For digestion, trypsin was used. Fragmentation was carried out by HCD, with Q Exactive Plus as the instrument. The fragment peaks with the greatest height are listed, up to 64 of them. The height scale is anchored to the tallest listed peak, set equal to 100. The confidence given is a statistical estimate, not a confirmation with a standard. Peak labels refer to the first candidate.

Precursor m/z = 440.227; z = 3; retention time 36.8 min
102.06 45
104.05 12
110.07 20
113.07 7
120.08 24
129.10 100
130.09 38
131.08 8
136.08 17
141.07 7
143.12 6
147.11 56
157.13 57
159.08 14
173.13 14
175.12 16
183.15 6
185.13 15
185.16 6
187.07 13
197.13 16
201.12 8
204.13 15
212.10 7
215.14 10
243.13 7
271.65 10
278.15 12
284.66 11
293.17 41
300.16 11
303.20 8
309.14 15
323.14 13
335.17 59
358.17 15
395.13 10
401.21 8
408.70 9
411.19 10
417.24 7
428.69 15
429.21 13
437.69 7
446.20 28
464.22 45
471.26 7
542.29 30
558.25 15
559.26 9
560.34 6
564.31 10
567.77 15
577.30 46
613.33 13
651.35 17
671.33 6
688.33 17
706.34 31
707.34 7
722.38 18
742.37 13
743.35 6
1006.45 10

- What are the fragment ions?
  102.06 immonium E
104.05 immonium M
129.10 y1-H2O
130.09 y1-NH3
147.11 y1
157.13 a2
159.08 DA-CO internal
185.13 b2
187.07 DA internal
215.14 EL-CO internal
243.13 EL internal
271.65 b5^2+
278.15 y2
335.17 y3
358.17 KND internal
429.21 KNDA internal
446.20 y4-H2O
464.22 y4
471.26 LKND internal
542.29 b5
559.26 y10-NH3^2+
567.77 y10^2+
577.30 y5
613.33 b6
688.33 y6-H2O
706.34 y6
742.37 b7
1006.45 y9

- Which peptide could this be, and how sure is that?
  1. ALKNDAELEGMK (confident, 99%)